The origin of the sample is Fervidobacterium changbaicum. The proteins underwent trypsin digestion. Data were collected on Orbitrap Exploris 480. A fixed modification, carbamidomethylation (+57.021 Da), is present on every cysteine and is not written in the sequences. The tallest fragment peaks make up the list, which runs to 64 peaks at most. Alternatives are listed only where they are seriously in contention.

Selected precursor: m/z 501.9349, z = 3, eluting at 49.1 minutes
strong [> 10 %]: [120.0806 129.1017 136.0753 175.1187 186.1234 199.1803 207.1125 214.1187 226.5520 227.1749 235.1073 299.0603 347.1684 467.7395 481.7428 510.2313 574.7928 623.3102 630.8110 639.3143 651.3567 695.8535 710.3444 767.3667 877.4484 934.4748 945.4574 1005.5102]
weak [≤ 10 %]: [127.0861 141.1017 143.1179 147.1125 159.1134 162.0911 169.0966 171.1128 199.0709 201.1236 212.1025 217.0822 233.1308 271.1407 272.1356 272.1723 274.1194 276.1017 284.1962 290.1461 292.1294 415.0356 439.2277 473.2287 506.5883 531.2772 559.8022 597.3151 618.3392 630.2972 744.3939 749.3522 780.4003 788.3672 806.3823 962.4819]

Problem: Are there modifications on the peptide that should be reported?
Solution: None to report.

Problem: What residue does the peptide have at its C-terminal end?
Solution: R, that is, arginine.

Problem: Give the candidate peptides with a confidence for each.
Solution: LIESVPNFSEGRR 99%

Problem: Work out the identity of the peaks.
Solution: {"175.1187": "y1", "962.4819": "y8", "481.7428": "y8++", "531.2772": "y9++", "574.7928": "y10++", "639.3143": "y11++", "695.8535": "y12++", "227.1749": "b2", "945.4574": "y8-NH3", "473.2287": "y8-NH3++", "199.1803": "a2", "120.0806": "F immonium"}
Probable co-eluting peptide: NVGLIAGPEGGFSRK (3+), giving y1 147.1125, b2 214.1187, b3 271.1407, y6 651.3567, y7 780.4003, y8 877.4484, y9 934.4748, y10 1005.5102